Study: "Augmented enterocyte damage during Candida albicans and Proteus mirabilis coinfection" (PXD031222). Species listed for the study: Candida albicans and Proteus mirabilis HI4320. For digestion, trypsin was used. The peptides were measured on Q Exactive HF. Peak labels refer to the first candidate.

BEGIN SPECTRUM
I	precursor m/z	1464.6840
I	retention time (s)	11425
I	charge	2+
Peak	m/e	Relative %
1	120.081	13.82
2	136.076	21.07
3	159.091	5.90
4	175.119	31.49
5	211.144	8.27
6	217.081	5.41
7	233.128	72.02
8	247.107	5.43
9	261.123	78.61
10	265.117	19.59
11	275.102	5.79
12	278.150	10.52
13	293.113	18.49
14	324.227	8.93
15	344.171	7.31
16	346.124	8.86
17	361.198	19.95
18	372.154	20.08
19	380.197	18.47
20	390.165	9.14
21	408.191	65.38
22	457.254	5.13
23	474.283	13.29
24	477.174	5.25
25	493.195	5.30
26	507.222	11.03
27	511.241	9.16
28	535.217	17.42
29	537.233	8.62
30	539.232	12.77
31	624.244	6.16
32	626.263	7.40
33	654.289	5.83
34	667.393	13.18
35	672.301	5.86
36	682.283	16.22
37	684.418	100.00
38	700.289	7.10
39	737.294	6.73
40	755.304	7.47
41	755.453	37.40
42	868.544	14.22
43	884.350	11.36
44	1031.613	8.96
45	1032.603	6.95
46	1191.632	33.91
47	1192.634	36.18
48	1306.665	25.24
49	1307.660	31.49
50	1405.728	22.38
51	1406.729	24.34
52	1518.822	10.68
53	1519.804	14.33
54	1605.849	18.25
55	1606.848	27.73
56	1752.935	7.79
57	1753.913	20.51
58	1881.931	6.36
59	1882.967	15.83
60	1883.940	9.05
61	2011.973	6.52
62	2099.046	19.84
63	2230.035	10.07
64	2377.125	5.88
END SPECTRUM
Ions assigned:
| m/z | ion |
|---|---|
| 175.119 | y1 +R |
| 361.198 | y2 +W |
| 474.283 | y3 +L |
| 684.418 | y5 +PL |
| 755.453 | y6 +A |
| 868.544 | y7 +L |
| 1031.613 | y8 +Y |
| 1191.632 | y9 +C(+57.02) |
| 1306.665 | y10 +D |
| 1405.728 | y11 +V |
| 1518.822 | y12 +L |
| 1605.849 | y13 +S |
| 1752.935 | y14 +F |
| 1881.931 | y15 +E |
| 293.113 | b2 +EY |
| 390.165 | b3 +P |
| 700.289 | b5 +YF |
| 344.171 | y2-NH3 |
| 457.254 | y3-NH3 |
| 667.393 | y5-NH3 |
| 275.102 | b2-H2O |
| 372.154 | b3-H2O |
| 535.217 | b4-H2O |
| 682.283 | b5-H2O |
| 265.117 | a2 |
| 672.301 | a5 |
| 211.144 | int PL |
| 217.081 | int SE |
| 233.128 | int YP-CO |
| 261.123 | int YP |
| 324.227 | int PLL |
| 346.124 | int SEE |
| 408.191 | int PYF |
| 493.195 | int SEEF |
| 539.232 | int PYFM |
| 626.263 | int PYFMS |
| 755.304 | int PYFMSE |
| 120.081 | immonium F |
| 136.076 | immonium Y |
| 159.091 | immonium W |
| 1192.634 | y9 iso1 |
| 1307.660 | y10 iso1 |
| 1406.729 | y11 iso1 |
| 1606.848 | y13 iso1 |
Proposed peptide: EYPYFMSEEFSLVDC(+57.02)YLAPLLWR, secure, 99%
Molecular formula: C139H194N28O38S2
Monoisotopic mass: 2927.3550 Da
Matched intensity: 82%
Backbone bonds with an ion: 17 of 22
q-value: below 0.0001
Protein: Stringent starvation protein A (sspA, B4EXM1)
Taxon: Proteus mirabilis